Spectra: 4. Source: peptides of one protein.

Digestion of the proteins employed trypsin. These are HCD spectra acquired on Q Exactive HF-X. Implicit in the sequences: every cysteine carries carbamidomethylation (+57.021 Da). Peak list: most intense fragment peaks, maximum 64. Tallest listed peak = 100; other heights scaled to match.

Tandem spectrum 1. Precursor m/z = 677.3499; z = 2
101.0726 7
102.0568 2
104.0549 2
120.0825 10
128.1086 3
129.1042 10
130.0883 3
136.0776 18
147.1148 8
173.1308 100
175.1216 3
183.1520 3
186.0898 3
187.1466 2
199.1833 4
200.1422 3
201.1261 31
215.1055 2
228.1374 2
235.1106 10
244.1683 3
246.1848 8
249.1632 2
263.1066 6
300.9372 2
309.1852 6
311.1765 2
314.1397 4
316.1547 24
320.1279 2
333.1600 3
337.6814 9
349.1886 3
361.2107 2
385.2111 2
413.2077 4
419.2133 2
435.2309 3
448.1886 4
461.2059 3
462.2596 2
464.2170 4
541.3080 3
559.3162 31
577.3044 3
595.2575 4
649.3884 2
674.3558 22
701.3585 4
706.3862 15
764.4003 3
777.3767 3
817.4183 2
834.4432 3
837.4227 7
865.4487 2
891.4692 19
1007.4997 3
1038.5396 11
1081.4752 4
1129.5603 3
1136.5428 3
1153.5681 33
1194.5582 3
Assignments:
101.07 Imm-Q
120.08 Imm-F
129.10 y1-H2O
130.09 y1-NH3
147.11 y1
173.13 a2
186.09 internal GQ
201.13 b2
215.11 internal VD
235.11 internal DF-CO
246.18 y2
263.11 internal DF
314.14 internal PTD
316.15 b3
320.13 internal DFG
333.16 internal FGQ
361.21 y3
413.21 internal PTDV
448.19 internal DFGQ
461.21 internal FPTD
462.26 y4
541.31 y5-H2O
559.32 y5
706.39 y6
817.42 y7-NH3
834.44 y7
891.47 y8
1038.54 y9
1136.54 y10-NH3
1153.57 y10
Call: TVDFGQFPTDVK
Probability correct: 99%
Competing matches: none

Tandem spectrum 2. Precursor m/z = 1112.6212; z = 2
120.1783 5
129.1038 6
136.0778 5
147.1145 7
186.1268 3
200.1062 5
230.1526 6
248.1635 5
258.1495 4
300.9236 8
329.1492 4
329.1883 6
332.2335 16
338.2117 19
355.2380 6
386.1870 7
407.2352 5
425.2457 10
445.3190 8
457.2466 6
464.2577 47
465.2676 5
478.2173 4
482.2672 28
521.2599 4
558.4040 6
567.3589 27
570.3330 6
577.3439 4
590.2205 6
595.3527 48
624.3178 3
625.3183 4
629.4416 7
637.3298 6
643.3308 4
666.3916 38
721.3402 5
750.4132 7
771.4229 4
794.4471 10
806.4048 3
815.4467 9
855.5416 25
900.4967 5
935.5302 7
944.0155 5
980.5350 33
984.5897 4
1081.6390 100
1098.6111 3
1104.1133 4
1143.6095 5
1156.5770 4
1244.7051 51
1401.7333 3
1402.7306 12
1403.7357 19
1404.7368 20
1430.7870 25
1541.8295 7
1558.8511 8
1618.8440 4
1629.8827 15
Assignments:
129.10 y1-H2O
136.08 Imm-Y
147.11 y1
186.13 internal GK
200.11 internal AQ
258.15 internal LSG
329.19 internal SGIA
332.23 y3
338.21 b3
355.24 internal ALIG
386.19 internal AQW
407.24 b4-H2O
425.25 b4
445.32 y4
464.26 b5-H2O
478.22 internal QWY
482.27 b5
558.40 y5
567.36 a6
577.34 b6-H2O
595.35 b6
629.44 y6
637.33 internal PEPEAL
666.39 b7
794.45 b8
815.45 y14^2
855.54 y8
900.50 y16^2
944.02 y17^2
980.54 b9
984.59 y9
1081.64 y10
1104.11 precursor-NH3^2
1244.71 y11
1430.79 y12
1541.83 y13-NH3
1558.85 y13
1629.88 y14
Call: (-17.03)-QILSGIAQWYPEPEALIGKK
Probability correct: 99%
Competing matches: none

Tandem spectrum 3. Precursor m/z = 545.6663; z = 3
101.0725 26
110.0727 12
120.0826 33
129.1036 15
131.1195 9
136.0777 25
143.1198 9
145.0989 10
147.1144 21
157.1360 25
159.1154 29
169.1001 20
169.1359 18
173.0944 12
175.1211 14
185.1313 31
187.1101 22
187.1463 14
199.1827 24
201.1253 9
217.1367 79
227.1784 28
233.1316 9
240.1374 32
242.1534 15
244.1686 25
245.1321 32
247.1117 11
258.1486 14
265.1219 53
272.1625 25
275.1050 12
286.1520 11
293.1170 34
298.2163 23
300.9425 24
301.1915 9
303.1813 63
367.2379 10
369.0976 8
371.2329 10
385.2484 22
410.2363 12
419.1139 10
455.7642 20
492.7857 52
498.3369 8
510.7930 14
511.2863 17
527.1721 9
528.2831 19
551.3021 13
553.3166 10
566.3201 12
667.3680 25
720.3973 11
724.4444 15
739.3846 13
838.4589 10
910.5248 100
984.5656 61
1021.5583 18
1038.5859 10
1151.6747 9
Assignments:
101.07 Imm-Q
110.07 Imm-H
120.08 Imm-F
129.10 y1-H2O
147.11 y1
159.12 a2
169.10 b2-H2O
187.11 b2
240.14 b3-H2O
244.17 y2
258.15 b3
272.16 internal SAI
298.22 internal AIL
371.23 b4
385.25 internal SAIL
455.76 y8^2
510.79 y9-H2O^2
511.29 y9-NH3^2
553.32 y5
667.37 internal PFLTHA
910.52 y8
1021.56 y9-NH3
1038.59 y9
1151.67 y10
Call: VSAILLQPFLTHAPK
Probability correct: 99%
Competing matches: none

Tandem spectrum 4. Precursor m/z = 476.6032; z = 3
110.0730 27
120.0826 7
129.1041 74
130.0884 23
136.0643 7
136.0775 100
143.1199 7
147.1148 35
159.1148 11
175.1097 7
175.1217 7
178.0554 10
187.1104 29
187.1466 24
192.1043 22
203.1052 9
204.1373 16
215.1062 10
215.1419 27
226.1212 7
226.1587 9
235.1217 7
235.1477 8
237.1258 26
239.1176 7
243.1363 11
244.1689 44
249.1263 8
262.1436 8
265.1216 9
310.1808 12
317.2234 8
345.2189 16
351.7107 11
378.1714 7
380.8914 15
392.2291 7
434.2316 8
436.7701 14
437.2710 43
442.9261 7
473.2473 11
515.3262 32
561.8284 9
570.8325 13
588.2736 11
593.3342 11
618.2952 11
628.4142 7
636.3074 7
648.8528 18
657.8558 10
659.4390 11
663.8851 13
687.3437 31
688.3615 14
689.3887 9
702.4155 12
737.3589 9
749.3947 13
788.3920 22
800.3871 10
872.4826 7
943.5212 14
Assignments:
129.10 y1-H2O
130.09 y1-NH3
147.11 y1
215.14 a2
226.16 y2-H2O
243.14 b2
244.17 y2
345.22 y3
515.33 y5
593.33 y11^2
628.41 y6
648.85 y12-H2O^2
657.86 y12^2
800.39 b7
872.48 y8
943.52 y9
Call: IENKADELGITPK
Probability correct: 99%
Competing matches: none

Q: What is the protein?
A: Methionine--tRNA ligase (metG, A0AAW9JS14, Carnobacterium maltaromaticum).

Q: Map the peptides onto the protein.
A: IENKADELGITPK (58-70), VSAILLQPFLTHAPK (467-481), TVDFGQFPTDVK (499-510), QILSGIAQWYPEPEALIGKK (606-625).

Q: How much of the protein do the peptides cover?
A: Residue count: 60 covered of 671 total (9%).